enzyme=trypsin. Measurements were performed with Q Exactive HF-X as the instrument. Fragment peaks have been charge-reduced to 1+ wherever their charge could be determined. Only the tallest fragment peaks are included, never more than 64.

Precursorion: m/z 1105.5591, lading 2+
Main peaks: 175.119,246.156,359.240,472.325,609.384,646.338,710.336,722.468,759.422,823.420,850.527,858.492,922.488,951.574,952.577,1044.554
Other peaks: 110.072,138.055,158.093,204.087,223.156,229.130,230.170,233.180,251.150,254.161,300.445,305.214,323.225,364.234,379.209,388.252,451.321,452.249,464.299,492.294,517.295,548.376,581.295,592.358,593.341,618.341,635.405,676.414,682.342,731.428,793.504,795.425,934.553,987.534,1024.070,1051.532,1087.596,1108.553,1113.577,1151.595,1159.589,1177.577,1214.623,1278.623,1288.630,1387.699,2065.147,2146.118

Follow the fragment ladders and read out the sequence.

The precursor at m/z 1105.5591 with charge 2+ has a neutral mass of 2209.104 Da.

y ladder, read from the C-terminal end, beginning with water plus a proton (19.018):
y1 175.119: +156.101 = R
y2 246.156: +71.037 = A
y3 359.240: +113.084 = L/I
y4 472.325: +113.085 = L/I
y5 609.384: +137.059 = H
y6 722.468: +113.084 = L/I
y7 793.504: +71.036 = A
y8 850.527: +57.023 = G
y9 951.574: +101.047 = T
y? 1159.589: +208.015 = a gap, left open
y? 1288.630: +129.041 = E
y? 1387.699: +99.069 = V
What remains between the final y ion and the whole peptide (MH+)? 822.41 = a gap, left open

The b ladder begins at 1.007 (a proton) and is read from the N-terminus:
b1 452.249: +451.242 = M(+15.99) with the terminal +304.21
b2 581.295: +129.046 = E
b3 710.336: +129.041 = E
b4 823.420: +113.084 = L/I
b5 922.488: +99.068 = V
b6 1051.532: +129.044 = E
b7 1108.553: +57.021 = G

b 1108.553 plus y 951.574 differs from the neutral mass plus two protons by 150.99 = C(+47.98)

The peptide comes out as (tmtpro)-M(ox)EEIVEGC(triox)TGALHILAR, calculated mass 2209.104 Da. Telling L from I takes more than these masses.

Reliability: 0.90
Labelled peaks: 609.384 (y5), 850.527 (y8), 722.468 (y6), 359.240 (y3), 472.325 (y4), 951.574 (y9), 175.119 (y1), 646.338 (b3-CH4SO), 759.422 (b4-CH4SO), 823.420 (b4), 246.156 (y2), 858.492 (b5-CH4SO), 710.336 (b3), 1044.554 (b7-CH4SO), 922.488 (b5), 1108.553 (b7), 793.504 (y7), 987.534 (b6-CH4SO), 1051.532 (b6), 305.214 (intact tag), 452.249 (b1), 581.295 (b2), 517.295 (b2-CH4SO), 110.072 (imm. H), 795.425 (a4), 1159.589 (y11), 251.150 (LH internal), 379.209 (GALH internal), 682.342 (a3), 158.093 (y1-NH3), 364.234 (LHI internal), 229.130 (y2-NH3), 934.553 (y9-NH3), 223.156 (LH-CO internal), 592.358 (y5-NH3), 1288.630 (y12), 1387.699 (y13)